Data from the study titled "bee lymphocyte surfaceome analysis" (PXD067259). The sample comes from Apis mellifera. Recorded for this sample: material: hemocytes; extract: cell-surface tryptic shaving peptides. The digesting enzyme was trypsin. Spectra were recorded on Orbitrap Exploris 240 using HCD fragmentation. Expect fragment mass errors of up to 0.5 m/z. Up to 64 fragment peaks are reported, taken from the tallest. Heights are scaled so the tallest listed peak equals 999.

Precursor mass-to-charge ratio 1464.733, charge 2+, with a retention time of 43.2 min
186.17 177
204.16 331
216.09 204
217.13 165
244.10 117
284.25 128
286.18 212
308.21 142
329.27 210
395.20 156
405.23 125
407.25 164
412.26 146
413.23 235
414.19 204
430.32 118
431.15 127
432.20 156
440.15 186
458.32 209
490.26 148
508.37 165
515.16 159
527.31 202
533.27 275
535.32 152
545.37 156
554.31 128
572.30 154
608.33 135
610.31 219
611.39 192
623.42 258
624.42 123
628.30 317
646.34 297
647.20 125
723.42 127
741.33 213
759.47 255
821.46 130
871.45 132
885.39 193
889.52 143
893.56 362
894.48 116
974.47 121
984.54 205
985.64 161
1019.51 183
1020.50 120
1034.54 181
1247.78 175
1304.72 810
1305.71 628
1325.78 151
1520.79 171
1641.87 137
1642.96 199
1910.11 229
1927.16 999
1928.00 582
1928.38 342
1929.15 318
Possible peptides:
1. LTSESQISGVPPIVTDGPGAEGPHTNTPGL | 90%
Theoretical neutral mass: 2927.4512 Da; Matched intensity: 42%; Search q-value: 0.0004
What each peak is: b3-H2O 284.25; y3 286.18; b4-H2O 413.23; b4 431.15; a5 490.26; b6-H2O 628.30; b6 646.34; b6 13C 647.20; b7 759.47; y9 893.56; y9 13C 894.48; b10-H2O 984.54; y13 1247.78; y14 1304.72; y14 13C 1305.71; y16 1520.79; y20 1927.16; y20 13C 1928.00